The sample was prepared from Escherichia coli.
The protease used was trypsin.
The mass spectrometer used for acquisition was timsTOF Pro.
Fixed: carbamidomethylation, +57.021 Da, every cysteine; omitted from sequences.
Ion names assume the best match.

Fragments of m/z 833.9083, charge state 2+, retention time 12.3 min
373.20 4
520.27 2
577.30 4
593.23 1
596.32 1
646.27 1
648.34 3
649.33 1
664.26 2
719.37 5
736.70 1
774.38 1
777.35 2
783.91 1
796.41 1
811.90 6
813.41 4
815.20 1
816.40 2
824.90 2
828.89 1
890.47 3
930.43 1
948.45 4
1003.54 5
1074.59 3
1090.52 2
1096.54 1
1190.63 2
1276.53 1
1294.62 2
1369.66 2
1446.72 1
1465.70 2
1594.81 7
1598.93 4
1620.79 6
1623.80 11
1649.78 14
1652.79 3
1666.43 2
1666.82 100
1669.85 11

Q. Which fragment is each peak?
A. 373.20 y3 +PEK, 520.27 y4 +F, 577.30 y5 +G, 648.34 y6 +A, 719.37 y7 +A, 890.47 y8 +K(+43.01), 1003.54 y9 +L, 1074.59 y10 +A, 593.23 b6, 664.26 b7 +A, 777.35 b8 +L, 948.45 b9 +K(+43.01), 1090.52 b11 +AA, 1294.62 b13 +GF, 1446.72 y14-H2O, 774.38 y15-H2O++, 930.43 b9-H2O, 824.90 precursor-H2O++, 1666.82 precursor

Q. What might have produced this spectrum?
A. TTGSMDALK(+43.01)AAGFPEK
Confidence: probable

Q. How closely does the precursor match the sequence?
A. Error in ppm: -0.7 (calculated m/z 833.9089).

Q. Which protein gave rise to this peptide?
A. L-arabinose-binding periplasmic protein (araF, P02924), residues 175 to 190.

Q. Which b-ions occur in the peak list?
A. b6, b7, b8, b9, b11 and b13.

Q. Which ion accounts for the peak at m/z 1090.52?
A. Peak at m/z 1090.52, assigned b11: the first 11 residues (TTGSMDALKAA), charge 1+.